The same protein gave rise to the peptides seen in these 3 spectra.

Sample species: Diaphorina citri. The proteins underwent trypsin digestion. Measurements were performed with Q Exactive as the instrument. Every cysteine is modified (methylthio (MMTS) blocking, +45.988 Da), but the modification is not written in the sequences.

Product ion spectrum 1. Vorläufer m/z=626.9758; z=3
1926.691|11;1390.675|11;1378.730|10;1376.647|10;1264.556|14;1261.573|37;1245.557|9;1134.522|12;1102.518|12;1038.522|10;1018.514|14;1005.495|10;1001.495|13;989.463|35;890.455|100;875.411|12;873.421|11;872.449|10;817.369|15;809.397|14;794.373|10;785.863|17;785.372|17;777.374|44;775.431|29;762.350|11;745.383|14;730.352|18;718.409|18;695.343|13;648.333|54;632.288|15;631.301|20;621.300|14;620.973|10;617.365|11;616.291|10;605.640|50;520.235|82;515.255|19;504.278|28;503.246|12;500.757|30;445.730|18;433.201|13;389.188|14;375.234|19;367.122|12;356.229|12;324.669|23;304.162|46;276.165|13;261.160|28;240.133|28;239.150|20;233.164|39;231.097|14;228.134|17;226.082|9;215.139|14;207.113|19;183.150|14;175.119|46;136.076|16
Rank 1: KVQM(ox)IEEDLEKSEER
Reliability: very high
Explained peaks: [(175.12, "y1+"), (228.13, "VQ internal"), (304.16, "y2+"), (324.67, "y5++"), (356.23, "b3+"), (389.19, "y6++"), (433.20, "y3+"), (445.73, "y7++"), (503.25, "y8++"), (520.24, "y4+"), (605.64, "prec-CH4SO+++"), (616.29, "b10++"), (620.97, "prec-H2O+++"), (621.30, "prec-NH3+++"), (631.30, "y5-NH3+"), (632.29, "y10++"), (648.33, "y5+"), (730.35, "y12-CH4SO++"), (745.38, "b6+"), (762.35, "y12++"), (777.37, "y6+"), (817.37, "y13-H2O++"), (872.45, "y7-H2O+"), (873.42, "y7-NH3+"), (890.46, "y7+"), (989.46, "b8+"), (1005.50, "y8+"), (1134.52, "y9+"), (1245.56, "y10-H2O+"), (1376.65, "y11+")]

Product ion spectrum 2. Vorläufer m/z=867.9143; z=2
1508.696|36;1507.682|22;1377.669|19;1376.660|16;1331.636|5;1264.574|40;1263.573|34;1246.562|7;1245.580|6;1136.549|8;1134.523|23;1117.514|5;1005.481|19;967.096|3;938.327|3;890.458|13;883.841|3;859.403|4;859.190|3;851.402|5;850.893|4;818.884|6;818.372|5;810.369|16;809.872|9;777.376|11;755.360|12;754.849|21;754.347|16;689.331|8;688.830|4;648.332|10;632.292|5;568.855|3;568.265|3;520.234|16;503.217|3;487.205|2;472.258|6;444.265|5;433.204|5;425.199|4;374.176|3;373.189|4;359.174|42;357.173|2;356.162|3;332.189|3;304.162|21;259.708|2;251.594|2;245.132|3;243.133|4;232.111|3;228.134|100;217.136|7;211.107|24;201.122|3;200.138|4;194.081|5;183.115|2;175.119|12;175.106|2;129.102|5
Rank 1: VQMIEEDLEKSEER
Reliability: very high
Explained peaks: [(175.12, "y1+"), (200.14, "a2+"), (211.11, "b2-NH3+"), (217.14, "MI-CO internal"), (228.13, "b2+"), (243.13, "IE internal"), (245.13, "MI internal"), (304.16, "y2+"), (356.16, "MIE-H2O internal"), (359.17, "b3+"), (373.19, "QMI internal"), (374.18, "MIE internal"), (433.20, "y3+"), (444.27, "a4+"), (472.26, "b4+"), (487.21, "IEED internal"), (503.22, "y4-NH3+"), (520.23, "y4+"), (632.29, "y10++"), (648.33, "y5+"), (688.83, "y11++"), (754.35, "y12++"), (754.85, "y12++ 13C"), (777.38, "y6+"), (809.87, "y13-NH3++"), (810.37, "y13-NH3++ 13C"), (818.37, "y13++"), (859.40, "prec-NH3++"), (890.46, "y7+"), (1005.48, "y8+"), (1117.51, "y9-NH3+"), (1134.52, "y9+"), (1245.58, "y10-H2O+"), (1246.56, "y10-NH3+"), (1263.57, "y10+"), (1264.57, "y10+ 13C"), (1376.66, "y11+"), (1377.67, "y11+ 13C"), (1507.68, "y12+"), (1508.70, "y12+ 13C")]

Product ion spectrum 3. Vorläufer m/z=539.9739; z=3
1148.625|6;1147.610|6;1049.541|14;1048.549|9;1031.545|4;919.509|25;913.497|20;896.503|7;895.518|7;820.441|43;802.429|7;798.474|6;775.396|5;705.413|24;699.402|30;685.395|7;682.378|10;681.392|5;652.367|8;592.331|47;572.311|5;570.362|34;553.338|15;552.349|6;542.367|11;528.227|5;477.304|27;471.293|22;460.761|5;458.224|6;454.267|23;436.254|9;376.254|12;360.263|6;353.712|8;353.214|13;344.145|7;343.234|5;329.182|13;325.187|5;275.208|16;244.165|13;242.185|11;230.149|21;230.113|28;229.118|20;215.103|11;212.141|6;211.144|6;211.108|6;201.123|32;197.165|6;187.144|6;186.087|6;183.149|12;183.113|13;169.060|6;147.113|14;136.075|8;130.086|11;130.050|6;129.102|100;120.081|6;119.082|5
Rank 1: KLTQVEVDLDTTKK
Reliability: very high
Explained peaks: [(129.10, "y1-H2O+"), (130.09, "y1-NH3+"), (147.11, "y1+"), (201.12, "VE-CO internal"), (211.11, "VE-H2O internal"), (215.10, "VD internal"), (229.12, "VE internal"), (230.11, "TQ internal"), (230.15, "y4-H2O++"), (242.19, "b2+"), (275.21, "y2+"), (329.18, "TQV internal"), (343.23, "b3+"), (344.15, "EVD internal"), (353.21, "y6++"), (376.25, "y3+"), (454.27, "b4-NH3+"), (458.22, "TQVE internal"), (471.29, "b4+"), (477.30, "y4+"), (542.37, "a5+"), (552.35, "b5-H2O+"), (553.34, "b5-NH3+"), (570.36, "b5+"), (592.33, "y5+"), (681.39, "b6-H2O+"), (682.38, "b6-NH3+"), (699.40, "b6+"), (705.41, "y6+"), (798.47, "b7+"), (802.43, "y7-H2O+"), (820.44, "y7+"), (913.50, "b8+"), (919.51, "y8+"), (1048.55, "y9+"), (1147.61, "y10+")]

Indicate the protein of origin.
Tropomyosin-1 isoform X1 (LOC103507752, A0A1S4EA30).

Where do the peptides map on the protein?
KLTQVEVDLDTTKK (49-62), KVQMIEEDLEKSEER (91-105), VQMIEEDLEKSEER (92-105).

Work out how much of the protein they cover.
Together they cover 29 out of 284 residues (10%).